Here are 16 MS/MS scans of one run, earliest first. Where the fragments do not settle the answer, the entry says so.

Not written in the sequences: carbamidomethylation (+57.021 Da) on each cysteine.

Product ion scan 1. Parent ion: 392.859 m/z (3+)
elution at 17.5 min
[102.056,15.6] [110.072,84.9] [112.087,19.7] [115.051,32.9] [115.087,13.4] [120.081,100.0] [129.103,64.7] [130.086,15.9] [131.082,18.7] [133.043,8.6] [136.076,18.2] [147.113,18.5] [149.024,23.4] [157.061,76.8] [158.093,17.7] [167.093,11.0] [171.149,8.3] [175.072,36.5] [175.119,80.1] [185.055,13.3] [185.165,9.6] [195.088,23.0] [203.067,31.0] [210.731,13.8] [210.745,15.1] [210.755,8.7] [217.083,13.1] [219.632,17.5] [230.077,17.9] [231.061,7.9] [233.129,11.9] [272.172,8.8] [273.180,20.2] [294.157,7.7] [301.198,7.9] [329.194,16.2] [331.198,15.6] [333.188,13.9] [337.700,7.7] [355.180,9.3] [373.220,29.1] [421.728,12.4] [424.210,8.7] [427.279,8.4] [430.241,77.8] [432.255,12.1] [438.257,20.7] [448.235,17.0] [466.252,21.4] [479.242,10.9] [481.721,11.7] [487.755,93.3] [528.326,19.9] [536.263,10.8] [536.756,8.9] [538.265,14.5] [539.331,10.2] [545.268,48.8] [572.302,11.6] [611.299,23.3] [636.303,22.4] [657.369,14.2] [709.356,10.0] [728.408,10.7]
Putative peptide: unknown

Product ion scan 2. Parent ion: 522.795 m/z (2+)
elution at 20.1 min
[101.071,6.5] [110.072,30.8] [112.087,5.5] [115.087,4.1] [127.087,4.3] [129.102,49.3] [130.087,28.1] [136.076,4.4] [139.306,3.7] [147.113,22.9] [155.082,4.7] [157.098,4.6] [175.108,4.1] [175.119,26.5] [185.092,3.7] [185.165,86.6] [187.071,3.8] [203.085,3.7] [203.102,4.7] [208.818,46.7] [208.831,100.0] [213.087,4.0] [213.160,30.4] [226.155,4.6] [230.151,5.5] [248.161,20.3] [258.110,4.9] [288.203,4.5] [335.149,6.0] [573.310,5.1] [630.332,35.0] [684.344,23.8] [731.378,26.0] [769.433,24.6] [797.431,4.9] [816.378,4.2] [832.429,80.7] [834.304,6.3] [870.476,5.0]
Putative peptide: LVTTGNGQVR
Probability correct: 90%
Share of listed intensity explained: 41%
Peaks accounted for: Imm-Q at 101.071 | Imm-R-NH3 at 112.087 | y(1) at 175.119 | a(2) at 185.165 | b(2) at 213.160 | y(5) at 573.310 | y(6) at 630.332 | y(7) at 731.378 | y(8) at 832.429 | b(9) at 870.476

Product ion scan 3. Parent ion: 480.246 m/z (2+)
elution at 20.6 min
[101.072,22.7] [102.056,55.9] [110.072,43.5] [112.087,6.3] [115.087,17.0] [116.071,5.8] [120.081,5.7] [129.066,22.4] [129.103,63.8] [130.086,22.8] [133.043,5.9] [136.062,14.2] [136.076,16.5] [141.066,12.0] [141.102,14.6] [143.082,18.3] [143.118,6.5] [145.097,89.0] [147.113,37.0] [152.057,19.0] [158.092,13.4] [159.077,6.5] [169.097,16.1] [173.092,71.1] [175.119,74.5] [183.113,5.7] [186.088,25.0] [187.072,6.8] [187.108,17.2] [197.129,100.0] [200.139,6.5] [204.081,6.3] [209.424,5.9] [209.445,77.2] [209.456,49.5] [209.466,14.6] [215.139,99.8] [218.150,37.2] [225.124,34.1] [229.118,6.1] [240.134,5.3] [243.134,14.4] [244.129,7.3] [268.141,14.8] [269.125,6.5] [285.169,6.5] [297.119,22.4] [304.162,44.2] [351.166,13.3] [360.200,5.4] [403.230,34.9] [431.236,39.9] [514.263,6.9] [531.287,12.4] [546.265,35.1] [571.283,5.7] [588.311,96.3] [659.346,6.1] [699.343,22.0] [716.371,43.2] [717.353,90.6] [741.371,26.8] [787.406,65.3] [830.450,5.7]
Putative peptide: ELEGQVER
Probability correct: 99%
Share of listed intensity explained: 35%
Peaks accounted for: Imm-Q at 101.072 | a(1) at 102.056 | Imm-R-NH3 at 112.087 | y(1)-NH3 at 158.092 | y(1) at 175.119 | a(2) at 215.139 | b(2)-H2O at 225.124 | b(2) at 243.134 | y(2) at 304.162 | y(3) at 403.230 | y(4)-NH3 at 514.263 | y(4) at 531.287 | y(5)-NH3 at 571.283 | y(5) at 588.311 | y(6)-H2O at 699.343 | y(6) at 717.353

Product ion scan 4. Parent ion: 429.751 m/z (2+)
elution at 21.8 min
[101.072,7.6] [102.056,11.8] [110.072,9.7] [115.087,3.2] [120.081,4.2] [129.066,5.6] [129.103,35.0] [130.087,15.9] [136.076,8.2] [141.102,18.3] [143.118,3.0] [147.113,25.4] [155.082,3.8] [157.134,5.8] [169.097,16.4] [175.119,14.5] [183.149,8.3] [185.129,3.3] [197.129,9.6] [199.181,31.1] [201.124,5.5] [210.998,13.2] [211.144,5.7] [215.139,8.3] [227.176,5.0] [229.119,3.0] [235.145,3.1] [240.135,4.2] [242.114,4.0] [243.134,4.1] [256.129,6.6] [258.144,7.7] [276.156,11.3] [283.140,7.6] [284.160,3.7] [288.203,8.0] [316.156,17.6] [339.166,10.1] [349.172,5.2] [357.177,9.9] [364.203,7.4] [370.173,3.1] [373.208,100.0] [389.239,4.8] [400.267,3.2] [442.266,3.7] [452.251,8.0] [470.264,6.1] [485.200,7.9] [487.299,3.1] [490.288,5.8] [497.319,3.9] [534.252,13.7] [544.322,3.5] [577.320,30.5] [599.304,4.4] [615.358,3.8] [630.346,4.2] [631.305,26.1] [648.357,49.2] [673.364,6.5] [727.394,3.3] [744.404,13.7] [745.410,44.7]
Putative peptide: IPASTIEK
Probability correct: 99%
Share of listed intensity explained: 63%
Peaks accounted for: Imm-E at 102.056 | y(1)-H2O at 129.103 | y(1)-NH3 at 130.087 | internal PA-CO at 141.102 | y(1) at 147.113 | internal PA at 169.097 | a(2) at 183.149 | internal TI-H2O at 197.129 | b(2) at 211.144 | internal TI at 215.139 | internal IE at 243.134 | internal PAS at 256.129 | y(2)-H2O at 258.144 | y(2) at 276.156 | internal PAST at 357.177 | y(7)-H2O^2 at 364.203 | y(7)^2 at 373.208 | y(3) at 389.239 | a(5) at 442.266 | b(5)-H2O at 452.251 | b(5) at 470.264 | y(4) at 490.288 | y(5) at 577.320 | internal PASTIE at 599.304 | y(6)-H2O at 630.346 | y(6) at 648.357 | y(7)-H2O at 727.394 | y(7) at 745.410

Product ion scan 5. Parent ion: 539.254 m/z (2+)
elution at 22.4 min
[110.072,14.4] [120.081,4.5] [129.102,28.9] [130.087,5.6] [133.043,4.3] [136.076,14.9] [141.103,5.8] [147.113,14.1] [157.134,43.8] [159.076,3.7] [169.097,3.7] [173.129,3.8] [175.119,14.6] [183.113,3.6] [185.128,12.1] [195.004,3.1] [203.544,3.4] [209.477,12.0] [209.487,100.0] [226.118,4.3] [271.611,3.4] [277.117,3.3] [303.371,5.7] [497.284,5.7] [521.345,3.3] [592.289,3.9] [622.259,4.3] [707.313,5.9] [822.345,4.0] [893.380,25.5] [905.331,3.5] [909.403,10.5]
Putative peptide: AIADDCVSAR
Probability correct: 90%
Share of listed intensity explained: 30%
Peaks accounted for: Imm-C(cam) at 133.043 | a(2) at 157.134 | y(1) at 175.119 | b(2) at 185.128 | y(5) at 592.289 | y(6) at 707.313 | y(7) at 822.345 | y(8) at 893.380

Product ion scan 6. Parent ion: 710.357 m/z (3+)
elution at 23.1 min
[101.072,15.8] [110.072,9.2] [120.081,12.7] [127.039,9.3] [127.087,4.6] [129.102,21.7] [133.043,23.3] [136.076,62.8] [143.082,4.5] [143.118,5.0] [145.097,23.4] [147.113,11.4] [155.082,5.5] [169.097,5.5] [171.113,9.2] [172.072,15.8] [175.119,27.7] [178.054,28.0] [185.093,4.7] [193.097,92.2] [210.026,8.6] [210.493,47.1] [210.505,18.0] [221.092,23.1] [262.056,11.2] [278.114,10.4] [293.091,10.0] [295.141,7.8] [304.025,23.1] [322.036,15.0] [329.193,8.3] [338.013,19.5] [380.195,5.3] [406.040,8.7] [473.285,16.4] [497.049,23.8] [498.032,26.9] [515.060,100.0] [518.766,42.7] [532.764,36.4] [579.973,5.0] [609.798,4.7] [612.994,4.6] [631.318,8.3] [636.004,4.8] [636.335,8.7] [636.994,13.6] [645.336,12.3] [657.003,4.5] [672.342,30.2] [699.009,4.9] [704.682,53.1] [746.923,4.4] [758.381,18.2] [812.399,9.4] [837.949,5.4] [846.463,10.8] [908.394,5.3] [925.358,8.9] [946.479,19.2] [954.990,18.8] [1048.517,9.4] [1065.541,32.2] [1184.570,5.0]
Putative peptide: none found

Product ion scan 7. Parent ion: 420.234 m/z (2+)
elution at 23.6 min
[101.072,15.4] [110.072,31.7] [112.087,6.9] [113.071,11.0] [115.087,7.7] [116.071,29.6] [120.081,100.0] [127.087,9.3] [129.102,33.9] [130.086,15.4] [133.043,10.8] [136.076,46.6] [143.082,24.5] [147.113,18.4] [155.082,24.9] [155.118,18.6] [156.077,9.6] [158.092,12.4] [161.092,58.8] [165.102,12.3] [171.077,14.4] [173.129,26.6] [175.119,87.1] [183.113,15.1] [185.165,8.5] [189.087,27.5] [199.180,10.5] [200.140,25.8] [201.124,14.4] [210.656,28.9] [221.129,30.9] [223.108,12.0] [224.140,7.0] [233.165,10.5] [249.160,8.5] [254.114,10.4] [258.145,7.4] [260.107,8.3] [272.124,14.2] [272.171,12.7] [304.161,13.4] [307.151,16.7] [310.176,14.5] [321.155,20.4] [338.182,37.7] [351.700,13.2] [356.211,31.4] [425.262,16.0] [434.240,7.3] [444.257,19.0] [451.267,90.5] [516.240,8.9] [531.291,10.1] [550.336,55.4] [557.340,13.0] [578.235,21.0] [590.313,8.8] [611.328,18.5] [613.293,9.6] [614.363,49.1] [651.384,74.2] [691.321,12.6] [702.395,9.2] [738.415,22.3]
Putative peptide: TSTVIYR
Probability correct: 98%
Share of listed intensity explained: 39%
Peaks accounted for: Imm-R-NH3 at 112.087 | Imm-Y at 136.076 | y(1)-NH3 at 158.092 | a(2) at 161.092 | b(2)-H2O at 171.077 | y(1) at 175.119 | b(2) at 189.087 | b(3)-H2O at 272.124 | y(2)-NH3 at 321.155 | y(2) at 338.182 | y(3)-NH3 at 434.240 | y(3) at 451.267 | y(4) at 550.336 | y(5) at 651.384 | y(6) at 738.415

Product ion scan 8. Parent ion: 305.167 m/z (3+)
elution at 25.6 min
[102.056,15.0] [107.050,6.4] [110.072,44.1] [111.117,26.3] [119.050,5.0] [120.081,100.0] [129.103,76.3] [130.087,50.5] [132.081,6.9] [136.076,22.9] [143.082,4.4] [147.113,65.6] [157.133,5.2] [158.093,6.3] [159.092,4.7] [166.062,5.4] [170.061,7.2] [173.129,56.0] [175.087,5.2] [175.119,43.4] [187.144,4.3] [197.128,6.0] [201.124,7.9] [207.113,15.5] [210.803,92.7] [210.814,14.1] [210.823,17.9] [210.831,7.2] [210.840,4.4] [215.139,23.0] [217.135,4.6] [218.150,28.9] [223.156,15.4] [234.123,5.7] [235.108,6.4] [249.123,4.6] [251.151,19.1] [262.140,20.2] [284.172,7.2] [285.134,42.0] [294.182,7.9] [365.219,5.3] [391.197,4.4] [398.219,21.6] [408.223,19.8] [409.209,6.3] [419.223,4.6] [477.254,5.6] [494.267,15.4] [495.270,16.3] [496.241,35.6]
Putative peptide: FHLPSNAK
Probability correct: 55%
Peaks accounted for: Imm-H at 110.072 | Imm-F at 120.081 | y(1)-H2O at 129.103 | y(1)-NH3 at 130.087 | y(1) at 147.113 | y(2)-NH3 at 201.124 | y(2) at 218.150 | b(2) at 285.134 | b(3) at 398.219 | y(4) at 419.223 | b(4) at 495.270

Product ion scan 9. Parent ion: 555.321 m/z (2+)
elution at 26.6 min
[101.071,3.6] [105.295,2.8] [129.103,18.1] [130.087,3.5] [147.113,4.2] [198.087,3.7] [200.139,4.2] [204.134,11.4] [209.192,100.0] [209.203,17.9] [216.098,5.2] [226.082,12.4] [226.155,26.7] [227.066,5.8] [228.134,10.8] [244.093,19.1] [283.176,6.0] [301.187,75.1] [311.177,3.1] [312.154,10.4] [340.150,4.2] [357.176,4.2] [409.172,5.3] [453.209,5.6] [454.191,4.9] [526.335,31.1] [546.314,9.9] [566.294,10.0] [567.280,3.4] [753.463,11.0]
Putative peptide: no confident match

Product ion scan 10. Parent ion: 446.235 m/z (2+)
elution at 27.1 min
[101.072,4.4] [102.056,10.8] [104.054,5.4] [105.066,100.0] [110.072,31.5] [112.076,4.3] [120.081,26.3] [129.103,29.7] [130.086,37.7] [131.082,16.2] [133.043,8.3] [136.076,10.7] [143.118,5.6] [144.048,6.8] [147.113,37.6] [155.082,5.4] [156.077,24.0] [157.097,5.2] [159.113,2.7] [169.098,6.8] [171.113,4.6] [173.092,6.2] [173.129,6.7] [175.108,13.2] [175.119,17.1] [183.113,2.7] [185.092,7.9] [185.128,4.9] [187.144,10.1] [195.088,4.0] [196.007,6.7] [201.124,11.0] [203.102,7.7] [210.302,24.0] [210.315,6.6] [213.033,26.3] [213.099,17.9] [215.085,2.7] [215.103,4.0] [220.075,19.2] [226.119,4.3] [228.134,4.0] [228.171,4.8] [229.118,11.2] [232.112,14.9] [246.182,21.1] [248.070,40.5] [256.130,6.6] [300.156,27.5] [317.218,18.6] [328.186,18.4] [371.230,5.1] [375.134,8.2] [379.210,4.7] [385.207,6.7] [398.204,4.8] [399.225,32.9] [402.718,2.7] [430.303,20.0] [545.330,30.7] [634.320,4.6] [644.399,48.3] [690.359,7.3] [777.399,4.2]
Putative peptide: SCVDIAVK
Probability correct: 99%
Share of listed intensity explained: 43%
Peaks accounted for: y(1)-H2O at 129.103 | y(1)-NH3 at 130.086 | Imm-C(cam) at 133.043 | y(1) at 147.113 | a(2) at 220.075 | y(2)-H2O at 228.171 | y(2) at 246.182 | b(2) at 248.070 | internal DIA at 300.156 | y(3) at 317.218 | internal VDI at 328.186 | internal CVD at 375.134 | internal VDIA at 399.225 | y(7)^2 at 402.718 | y(4) at 430.303 | y(5) at 545.330 | y(6) at 644.399

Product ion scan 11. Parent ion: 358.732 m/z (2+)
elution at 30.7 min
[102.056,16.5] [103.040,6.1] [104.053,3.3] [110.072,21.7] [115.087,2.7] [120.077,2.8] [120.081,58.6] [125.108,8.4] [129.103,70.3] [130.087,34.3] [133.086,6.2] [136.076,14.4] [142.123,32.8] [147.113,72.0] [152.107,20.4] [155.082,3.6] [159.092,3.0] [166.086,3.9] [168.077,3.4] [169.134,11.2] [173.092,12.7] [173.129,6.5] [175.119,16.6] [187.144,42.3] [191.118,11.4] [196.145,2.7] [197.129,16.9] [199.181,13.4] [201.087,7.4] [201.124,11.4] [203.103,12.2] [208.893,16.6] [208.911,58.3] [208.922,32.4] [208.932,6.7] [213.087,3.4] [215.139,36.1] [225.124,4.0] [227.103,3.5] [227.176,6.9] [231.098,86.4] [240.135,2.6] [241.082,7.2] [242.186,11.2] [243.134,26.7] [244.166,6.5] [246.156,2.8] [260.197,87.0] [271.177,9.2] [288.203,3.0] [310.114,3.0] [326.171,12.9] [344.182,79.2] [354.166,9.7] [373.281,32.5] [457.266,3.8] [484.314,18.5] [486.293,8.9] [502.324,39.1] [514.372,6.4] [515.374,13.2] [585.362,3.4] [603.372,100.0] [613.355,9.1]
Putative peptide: unidentified

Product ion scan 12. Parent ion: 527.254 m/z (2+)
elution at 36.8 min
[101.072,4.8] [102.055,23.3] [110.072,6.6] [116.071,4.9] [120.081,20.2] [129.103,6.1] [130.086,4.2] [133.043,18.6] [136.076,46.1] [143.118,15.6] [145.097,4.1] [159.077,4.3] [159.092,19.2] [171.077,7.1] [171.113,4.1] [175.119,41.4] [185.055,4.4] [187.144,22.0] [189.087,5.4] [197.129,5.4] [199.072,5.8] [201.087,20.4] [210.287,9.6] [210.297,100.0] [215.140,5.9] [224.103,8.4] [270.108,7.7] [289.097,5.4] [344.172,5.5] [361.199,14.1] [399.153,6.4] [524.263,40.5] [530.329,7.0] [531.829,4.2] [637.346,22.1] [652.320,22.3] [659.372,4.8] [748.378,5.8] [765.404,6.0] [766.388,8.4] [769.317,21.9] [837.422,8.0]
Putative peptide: ESAEIYWR
Probability correct: 99%
Share of listed intensity explained: 47%
Peaks accounted for: a(1) at 102.055 | Imm-Y at 136.076 | internal SA at 159.077 | Imm-W at 159.092 | y(1) at 175.119 | a(2) at 189.087 | b(2)-H2O at 199.072 | internal AE at 201.087 | b(3)-H2O at 270.108 | y(2)-NH3 at 344.172 | y(2) at 361.199 | b(4)-H2O at 399.153 | y(3) at 524.263 | y(4) at 637.346 | y(5)-H2O at 748.378 | y(5) at 766.388 | y(6) at 837.422

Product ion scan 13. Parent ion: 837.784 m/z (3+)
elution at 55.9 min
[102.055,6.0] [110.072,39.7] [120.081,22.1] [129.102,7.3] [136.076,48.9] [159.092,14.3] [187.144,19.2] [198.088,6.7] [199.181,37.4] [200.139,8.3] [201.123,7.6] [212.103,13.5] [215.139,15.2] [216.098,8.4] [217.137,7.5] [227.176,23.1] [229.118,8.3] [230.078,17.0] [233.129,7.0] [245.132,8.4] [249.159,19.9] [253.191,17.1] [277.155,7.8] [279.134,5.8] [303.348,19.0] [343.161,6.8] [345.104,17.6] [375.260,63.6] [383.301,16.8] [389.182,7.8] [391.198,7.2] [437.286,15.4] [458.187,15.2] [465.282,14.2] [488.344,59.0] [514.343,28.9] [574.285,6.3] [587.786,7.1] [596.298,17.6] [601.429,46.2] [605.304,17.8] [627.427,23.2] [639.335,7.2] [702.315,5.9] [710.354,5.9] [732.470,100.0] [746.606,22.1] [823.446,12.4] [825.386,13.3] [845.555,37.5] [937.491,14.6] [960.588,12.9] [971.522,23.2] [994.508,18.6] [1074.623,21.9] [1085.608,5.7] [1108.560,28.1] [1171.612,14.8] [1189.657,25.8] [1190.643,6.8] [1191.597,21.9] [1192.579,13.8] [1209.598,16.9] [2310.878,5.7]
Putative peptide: unidentified

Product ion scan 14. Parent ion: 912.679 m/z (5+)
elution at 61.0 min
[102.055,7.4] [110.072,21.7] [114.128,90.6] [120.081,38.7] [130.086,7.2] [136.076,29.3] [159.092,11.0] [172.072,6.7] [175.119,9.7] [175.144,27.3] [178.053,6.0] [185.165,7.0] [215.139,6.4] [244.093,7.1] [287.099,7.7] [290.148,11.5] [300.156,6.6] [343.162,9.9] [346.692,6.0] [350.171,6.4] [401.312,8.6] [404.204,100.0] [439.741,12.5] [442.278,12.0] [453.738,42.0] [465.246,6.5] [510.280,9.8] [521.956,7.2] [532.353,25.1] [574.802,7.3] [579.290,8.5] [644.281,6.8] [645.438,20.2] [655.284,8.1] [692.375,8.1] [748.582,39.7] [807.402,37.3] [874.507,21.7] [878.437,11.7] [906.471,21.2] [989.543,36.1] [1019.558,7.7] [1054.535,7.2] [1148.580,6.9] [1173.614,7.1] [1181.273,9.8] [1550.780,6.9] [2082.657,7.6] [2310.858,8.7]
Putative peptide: no reliable match

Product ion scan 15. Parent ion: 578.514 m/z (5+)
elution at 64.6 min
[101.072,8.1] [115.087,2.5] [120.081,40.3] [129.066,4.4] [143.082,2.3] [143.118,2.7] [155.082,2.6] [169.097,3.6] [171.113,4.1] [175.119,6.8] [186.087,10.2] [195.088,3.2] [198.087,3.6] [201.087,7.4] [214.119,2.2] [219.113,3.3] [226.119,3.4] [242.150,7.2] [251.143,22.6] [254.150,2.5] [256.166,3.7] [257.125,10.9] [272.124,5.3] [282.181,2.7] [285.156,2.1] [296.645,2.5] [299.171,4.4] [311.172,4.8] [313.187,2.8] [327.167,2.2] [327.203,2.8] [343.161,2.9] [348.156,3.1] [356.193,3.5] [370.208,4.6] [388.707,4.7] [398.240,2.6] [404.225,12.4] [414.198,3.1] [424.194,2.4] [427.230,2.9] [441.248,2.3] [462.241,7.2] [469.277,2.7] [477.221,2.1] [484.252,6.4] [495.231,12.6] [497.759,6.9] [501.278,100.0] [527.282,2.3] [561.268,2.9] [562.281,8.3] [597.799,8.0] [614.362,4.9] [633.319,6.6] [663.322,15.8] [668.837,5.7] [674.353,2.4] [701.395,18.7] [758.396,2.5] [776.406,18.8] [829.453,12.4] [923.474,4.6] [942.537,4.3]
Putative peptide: no reliable match

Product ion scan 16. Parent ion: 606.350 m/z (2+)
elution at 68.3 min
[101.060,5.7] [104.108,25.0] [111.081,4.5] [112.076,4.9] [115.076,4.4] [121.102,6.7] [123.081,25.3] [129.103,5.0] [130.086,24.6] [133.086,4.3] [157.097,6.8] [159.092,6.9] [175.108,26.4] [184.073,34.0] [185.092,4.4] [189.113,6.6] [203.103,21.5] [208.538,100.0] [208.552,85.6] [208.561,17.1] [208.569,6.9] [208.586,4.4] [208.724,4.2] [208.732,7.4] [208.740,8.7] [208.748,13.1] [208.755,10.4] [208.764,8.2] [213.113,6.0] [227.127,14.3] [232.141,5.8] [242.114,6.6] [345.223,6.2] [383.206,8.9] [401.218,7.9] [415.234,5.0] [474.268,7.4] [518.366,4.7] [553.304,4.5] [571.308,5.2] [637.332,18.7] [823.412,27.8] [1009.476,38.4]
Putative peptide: unidentified

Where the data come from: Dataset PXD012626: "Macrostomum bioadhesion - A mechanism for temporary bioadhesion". The specimen is from Macrostomum lignano. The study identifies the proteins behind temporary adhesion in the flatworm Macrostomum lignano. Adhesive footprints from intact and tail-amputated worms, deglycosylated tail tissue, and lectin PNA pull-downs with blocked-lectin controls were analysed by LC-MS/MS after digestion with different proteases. Footprint, tail tissue or PNA pull-down proteins reduced (DTT), alkylated (iodoacetamide), digested with trypsin, chymotrypsin, V8, LysC or LysN, ZipTip C18 cleanup; nano-HPLC C18 column coupled to Q Exactive. Recorded for this sample: strain: DV1; material: tail tissue; extract: deglycosylated. The protease here was trypsin. Data were collected with HCD fragmentation on Q Exactive.